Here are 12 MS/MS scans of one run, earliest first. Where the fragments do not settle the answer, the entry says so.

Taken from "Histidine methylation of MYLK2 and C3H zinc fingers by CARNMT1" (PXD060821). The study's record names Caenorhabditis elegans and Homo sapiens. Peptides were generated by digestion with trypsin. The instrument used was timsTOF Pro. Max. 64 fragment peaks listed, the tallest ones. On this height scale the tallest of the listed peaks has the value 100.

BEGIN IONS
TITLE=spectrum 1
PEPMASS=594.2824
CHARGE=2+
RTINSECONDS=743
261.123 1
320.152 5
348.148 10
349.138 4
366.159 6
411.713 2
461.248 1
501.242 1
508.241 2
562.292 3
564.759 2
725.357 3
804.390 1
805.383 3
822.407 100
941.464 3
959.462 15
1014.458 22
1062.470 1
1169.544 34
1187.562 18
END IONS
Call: (+42.01)-WHPYTNTAR
Est. probability: 0.85
Fragment ions: y4 (461.248); y5 (562.292); y6 (725.357); y7 (822.407); y7^2 (411.713); y8 (959.462); b2 (366.159); y7-18 (804.390); y7-17 (805.383); y8-18 (941.464); b2-18 (348.148); precursor (1187.562); int. PY (261.123)

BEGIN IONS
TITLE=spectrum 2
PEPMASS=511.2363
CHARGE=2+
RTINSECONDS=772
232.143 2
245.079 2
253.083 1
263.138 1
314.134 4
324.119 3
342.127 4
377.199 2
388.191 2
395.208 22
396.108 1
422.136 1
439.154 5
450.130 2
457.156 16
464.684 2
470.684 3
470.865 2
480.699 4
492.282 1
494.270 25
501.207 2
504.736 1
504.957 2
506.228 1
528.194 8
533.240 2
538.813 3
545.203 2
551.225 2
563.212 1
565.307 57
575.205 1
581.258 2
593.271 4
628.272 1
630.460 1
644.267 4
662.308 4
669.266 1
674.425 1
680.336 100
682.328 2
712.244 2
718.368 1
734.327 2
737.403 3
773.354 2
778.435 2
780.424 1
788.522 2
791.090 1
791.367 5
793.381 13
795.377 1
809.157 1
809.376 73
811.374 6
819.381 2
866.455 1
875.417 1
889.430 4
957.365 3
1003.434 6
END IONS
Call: (+26.02)-DAEDAVYGR
Est. probability: 0.85
Fragment ions: y2 (232.143); y3 (395.208); y4 (494.270); y5 (565.307); y6 (680.336); y7 (809.376); b3 (342.127); b4 (457.156); b5 (528.194); y7-18 (791.367); b3-18 (324.119); b4-18 (439.154); a3 (314.134); int. ED (245.079); int. VY (263.138)

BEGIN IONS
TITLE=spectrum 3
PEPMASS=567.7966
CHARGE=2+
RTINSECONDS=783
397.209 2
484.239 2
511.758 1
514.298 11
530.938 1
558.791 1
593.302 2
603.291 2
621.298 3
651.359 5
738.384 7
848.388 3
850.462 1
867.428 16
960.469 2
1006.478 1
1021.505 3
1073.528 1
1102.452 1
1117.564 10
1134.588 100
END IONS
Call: (+26.02)-IQESHPELR
Est. probability: 0.65
Fragment ions: y4 (514.298); y5 (651.359); y6 (738.384); y7 (867.428); b3 (397.209); b4 (484.239); b5 (621.298); b8 (960.469); b5-18 (603.291); a5 (593.302); precursor-18^2 (558.791); precursor (1134.588)

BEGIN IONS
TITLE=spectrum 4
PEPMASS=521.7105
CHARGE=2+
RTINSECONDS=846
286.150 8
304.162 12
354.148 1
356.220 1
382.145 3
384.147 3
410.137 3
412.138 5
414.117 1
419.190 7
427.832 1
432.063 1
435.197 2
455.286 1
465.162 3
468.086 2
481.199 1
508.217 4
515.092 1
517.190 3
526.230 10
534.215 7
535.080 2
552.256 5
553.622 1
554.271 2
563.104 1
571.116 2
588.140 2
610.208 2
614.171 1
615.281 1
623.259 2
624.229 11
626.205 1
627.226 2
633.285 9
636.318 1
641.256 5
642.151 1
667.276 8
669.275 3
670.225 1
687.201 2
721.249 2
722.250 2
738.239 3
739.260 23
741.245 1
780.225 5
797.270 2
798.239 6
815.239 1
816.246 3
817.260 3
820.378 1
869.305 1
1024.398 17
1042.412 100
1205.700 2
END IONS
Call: none found

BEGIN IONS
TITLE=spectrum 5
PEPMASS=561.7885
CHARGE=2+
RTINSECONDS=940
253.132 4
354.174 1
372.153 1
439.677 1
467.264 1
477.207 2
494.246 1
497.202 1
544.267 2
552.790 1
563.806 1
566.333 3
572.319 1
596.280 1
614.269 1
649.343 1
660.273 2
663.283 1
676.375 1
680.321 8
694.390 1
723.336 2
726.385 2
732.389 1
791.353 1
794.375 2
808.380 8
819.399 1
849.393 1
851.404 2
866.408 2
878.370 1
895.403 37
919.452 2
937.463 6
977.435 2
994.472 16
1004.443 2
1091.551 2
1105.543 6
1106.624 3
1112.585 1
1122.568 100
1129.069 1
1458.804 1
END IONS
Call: KVSQWW(+3.99)ER
Est. probability: 0.85
Also possible: KVSQW(+3.99)WER (prob. 0.05)
Localization is not certain.
Fragment ions for the first candidate: y4 (680.321); y5 (808.380); y6 (895.403); y7 (994.472); b6 (819.399); y3-17 (477.207); y4-17 (663.283); y5-17 (791.353); y6-17 (878.370); y7-17 (977.435); precursor-18^2 (552.790); precursor (1122.568)

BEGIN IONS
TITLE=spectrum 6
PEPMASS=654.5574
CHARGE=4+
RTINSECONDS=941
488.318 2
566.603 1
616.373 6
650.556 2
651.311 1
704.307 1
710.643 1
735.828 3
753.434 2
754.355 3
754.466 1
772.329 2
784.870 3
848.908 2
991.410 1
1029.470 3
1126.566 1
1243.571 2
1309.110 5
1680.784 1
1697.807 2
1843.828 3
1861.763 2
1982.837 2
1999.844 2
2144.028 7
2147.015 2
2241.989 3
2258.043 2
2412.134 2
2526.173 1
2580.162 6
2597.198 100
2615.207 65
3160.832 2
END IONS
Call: (+42.01)-ADKDYHFKVDNDENEHQLSLR
Est. probability: 0.35
Fragment ions: y4 (488.318); y5 (616.373); y6 (753.434); y13^2 (784.870); y14^2 (848.908); y17 (2144.028); b6 (772.329); b16 (1999.844); y18-17 (2241.989); b8-18 (1029.470); b10-18 (1243.571); b16-17 (1982.837); b16-18^2 (991.410); precursor (2615.207)

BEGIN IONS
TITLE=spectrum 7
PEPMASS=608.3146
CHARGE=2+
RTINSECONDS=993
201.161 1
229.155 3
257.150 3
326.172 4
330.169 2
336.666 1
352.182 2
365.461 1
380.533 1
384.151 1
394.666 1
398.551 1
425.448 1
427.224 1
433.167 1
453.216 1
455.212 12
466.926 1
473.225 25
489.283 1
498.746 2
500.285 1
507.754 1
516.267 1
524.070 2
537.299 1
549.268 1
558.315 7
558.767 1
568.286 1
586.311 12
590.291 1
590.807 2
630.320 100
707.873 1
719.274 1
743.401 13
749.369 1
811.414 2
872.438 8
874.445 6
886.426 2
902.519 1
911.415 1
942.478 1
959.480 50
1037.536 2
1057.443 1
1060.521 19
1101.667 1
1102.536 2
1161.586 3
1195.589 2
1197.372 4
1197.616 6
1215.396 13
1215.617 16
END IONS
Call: (+42.01)-ITSEIPQTER
Est. probability: 0.85
Fragment ions: y5 (630.320); y6 (743.401); y7 (872.438); y8 (959.480); y9 (1060.521); b2 (257.150); b4 (473.225); b5 (586.311); b7 (811.414); b3-18 (326.172); b4-18 (455.212); a2 (229.155); a5 (558.315); precursor (1215.617)

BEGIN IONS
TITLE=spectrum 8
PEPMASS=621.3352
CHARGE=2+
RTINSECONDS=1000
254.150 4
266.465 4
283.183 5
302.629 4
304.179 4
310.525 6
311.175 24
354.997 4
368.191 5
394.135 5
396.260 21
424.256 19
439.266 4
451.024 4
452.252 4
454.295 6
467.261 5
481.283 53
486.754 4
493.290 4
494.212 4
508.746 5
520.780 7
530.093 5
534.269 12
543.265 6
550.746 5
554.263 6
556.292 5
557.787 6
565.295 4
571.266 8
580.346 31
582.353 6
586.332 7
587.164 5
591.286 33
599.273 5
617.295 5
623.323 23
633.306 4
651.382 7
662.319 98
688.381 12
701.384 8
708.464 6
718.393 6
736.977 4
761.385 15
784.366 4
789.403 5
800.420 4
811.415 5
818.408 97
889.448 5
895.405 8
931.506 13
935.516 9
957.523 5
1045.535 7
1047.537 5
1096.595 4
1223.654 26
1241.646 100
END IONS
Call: (+26.02)-LGGGLGVAGGNSTR
Est. probability: 0.90
Fragment ions: y5 (534.269); y6 (591.286); y7 (662.319); y8 (761.385); y9 (818.408); y10 (931.506); y12 (1045.535); b3 (254.150); b4 (311.175); b5 (424.256); b6 (481.283); b7 (580.346); b8 (651.382); y13-17^2 (543.265); a5 (396.260)

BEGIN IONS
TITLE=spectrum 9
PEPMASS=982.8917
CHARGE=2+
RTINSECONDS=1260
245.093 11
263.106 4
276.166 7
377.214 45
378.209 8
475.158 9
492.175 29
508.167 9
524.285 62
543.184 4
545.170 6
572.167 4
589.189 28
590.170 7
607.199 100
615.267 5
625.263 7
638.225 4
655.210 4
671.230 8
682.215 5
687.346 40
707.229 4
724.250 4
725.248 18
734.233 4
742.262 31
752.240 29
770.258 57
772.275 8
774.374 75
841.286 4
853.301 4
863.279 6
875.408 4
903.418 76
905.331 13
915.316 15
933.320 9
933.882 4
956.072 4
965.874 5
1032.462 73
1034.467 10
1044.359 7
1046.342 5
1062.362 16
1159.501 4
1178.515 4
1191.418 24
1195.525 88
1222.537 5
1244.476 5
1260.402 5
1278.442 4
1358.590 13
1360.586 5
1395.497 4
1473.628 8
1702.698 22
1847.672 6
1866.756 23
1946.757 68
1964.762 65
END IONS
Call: (+42.01)-GYNDDYYEESYFTTR
Est. probability: 0.75
Fragment ions: y2 (276.166); y3 (377.214); y4 (524.285); y5 (687.346); y6 (774.374); y7 (903.418); y8 (1032.462); y9 (1195.525); y10 (1358.590); y11 (1473.628); y13 (1702.698); b2 (263.106); b4 (492.175); b5 (607.199); b6 (770.258); b7 (933.320); b8 (1062.362); b9 (1191.418); b10 (1278.442); y9-17 (1178.515); b2-18 (245.093); b5-18 (589.189); b5-17 (590.170); b6-18 (752.240); b7-18 (915.316); b8-18 (1044.359); a6 (742.262); a7 (905.331); int. YNDD (508.167)

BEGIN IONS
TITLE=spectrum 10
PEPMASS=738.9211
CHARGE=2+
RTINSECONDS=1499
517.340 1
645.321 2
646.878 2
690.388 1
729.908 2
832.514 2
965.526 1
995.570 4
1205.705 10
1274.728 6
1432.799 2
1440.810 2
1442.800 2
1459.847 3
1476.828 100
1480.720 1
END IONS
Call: PSSPLYTTLGVITK
Est. probability: 0.90
Termini: one end was not made by the enzyme
Fragment ions: y5 (517.340); y8 (832.514); y9 (995.570); y11 (1205.705); y12^2 (646.878); y13^2 (690.388); b6 (645.321); y12-18 (1274.728); precursor-18^2 (729.908); precursor (1476.828)

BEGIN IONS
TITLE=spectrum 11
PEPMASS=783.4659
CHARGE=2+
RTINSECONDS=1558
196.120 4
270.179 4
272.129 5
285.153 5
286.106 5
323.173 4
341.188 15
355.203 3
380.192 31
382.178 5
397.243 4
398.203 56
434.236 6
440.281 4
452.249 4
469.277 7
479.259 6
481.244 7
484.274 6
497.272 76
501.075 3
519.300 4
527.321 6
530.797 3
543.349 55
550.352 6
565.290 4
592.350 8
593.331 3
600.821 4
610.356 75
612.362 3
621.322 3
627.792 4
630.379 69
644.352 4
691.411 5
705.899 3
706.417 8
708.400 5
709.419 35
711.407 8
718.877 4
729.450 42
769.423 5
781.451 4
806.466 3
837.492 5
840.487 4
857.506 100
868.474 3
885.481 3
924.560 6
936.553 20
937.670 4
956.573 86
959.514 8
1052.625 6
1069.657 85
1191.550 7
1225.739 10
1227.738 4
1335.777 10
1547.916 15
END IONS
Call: (+42.01)-LGQGVLVQVSPSLVK
Est. probability: 0.60
Fragment ions: y5 (543.349); y6 (630.379); y7 (729.450); y8 (857.506); y9 (956.573); y10 (1069.657); y12 (1225.739); b3 (341.188); b4 (398.203); b5 (497.272); b6 (610.356); b7 (709.419); b8 (837.492); b9 (936.553); y6-18 (612.362); y8-17 (840.487); y10-17 (1052.625); y13-18 (1335.777); b3-18 (323.173); b4-18 (380.192); b5-18 (479.259); b6-18 (592.350); b6-17 (593.331); b7-18 (691.411); a5 (469.277); int. GVL (270.179); int. QGV (285.153); int. PSLV (397.243)

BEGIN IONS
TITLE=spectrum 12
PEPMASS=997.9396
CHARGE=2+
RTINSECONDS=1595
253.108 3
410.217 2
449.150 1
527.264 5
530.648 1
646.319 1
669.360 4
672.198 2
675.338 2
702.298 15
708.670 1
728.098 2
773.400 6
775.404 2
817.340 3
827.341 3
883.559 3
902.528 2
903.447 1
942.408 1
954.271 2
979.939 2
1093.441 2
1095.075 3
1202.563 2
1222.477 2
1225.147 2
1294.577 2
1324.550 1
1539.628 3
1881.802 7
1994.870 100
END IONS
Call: GGPPFAFVEFEDPRDAED
Est. probability: 0.90
Termini: one end was not made by the enzyme
Fragment ions: y4 (449.150); y6 (702.298); y7 (817.340); y9 (1093.441); y10 (1222.477); b6 (527.264); b8 (773.400); precursor (1994.870)